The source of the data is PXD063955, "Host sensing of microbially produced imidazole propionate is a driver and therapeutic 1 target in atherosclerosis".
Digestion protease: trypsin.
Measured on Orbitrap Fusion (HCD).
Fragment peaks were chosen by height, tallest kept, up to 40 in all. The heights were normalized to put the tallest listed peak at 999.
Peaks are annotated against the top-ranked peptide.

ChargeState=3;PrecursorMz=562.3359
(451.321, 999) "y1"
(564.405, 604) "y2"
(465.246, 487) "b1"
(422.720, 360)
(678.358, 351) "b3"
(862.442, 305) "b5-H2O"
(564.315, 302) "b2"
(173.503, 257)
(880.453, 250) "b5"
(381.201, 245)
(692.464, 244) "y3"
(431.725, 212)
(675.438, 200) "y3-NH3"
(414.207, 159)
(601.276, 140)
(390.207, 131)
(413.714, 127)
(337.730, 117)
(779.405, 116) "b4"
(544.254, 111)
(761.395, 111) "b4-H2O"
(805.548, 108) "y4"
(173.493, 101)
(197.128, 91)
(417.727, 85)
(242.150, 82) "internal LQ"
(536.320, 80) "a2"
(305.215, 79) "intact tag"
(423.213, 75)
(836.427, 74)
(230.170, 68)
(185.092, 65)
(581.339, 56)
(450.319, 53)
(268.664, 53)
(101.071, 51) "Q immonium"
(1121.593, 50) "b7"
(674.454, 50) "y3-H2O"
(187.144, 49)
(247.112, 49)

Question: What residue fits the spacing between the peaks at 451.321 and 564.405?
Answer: The interval measures 113.084 and matches leucine or isoleucine (L/I), residue mass 113.084.

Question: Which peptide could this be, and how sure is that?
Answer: [TMTpro]-C[Carbamidomethyl]VNTTLQIK[TMTpro], 99%

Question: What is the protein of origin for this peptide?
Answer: Adenylyl cyclase-associated protein 1 (Cap1, P40124), residues 355 to 363.